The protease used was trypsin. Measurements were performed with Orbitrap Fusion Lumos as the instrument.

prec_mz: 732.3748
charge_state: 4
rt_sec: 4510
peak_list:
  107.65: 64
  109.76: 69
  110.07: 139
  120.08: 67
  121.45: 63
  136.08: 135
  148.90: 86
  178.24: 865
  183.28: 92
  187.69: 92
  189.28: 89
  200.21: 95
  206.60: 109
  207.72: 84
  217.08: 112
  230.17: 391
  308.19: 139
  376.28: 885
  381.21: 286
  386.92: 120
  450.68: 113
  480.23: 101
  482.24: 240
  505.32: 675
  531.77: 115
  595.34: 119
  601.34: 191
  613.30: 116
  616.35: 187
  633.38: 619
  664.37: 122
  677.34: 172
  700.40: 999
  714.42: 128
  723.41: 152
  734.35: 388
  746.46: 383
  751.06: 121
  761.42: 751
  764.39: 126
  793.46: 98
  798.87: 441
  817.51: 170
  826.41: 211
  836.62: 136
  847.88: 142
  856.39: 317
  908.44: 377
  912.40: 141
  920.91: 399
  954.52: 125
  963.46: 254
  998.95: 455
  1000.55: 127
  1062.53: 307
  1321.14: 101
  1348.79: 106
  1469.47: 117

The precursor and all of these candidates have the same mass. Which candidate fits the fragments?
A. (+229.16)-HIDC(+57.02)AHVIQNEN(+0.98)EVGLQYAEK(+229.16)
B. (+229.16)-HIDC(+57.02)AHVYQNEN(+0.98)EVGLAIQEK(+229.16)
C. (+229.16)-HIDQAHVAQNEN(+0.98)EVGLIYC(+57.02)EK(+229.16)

Answer: B
Matched fragment ions of the b and y series: 8 for A, 18 for B and 5 for C.

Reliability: almost certain
Annotation: 376.28 [y1], 505.32 [y2], 633.38 [y3], 998.95 [b15^2], 798.87 [b11^2], 920.91 [b13^2], 230.17 [intact tag], 734.35 [b10^2], 746.46 [y4], 856.39 [b12^2], 1062.53 [b7], 963.46 [b6], 482.24 [b6^2], 826.41 [b5], 616.35 [y3-17], 677.34 [b9^2], 817.51 [y5], 847.88 [b12-17^2], 912.40 [b13-17^2], 110.07 [immonium H], 308.19 [y3-18^2], 136.08 [immonium Y], 595.34 [b3], 613.30 [b8^2], 531.77 [b7^2]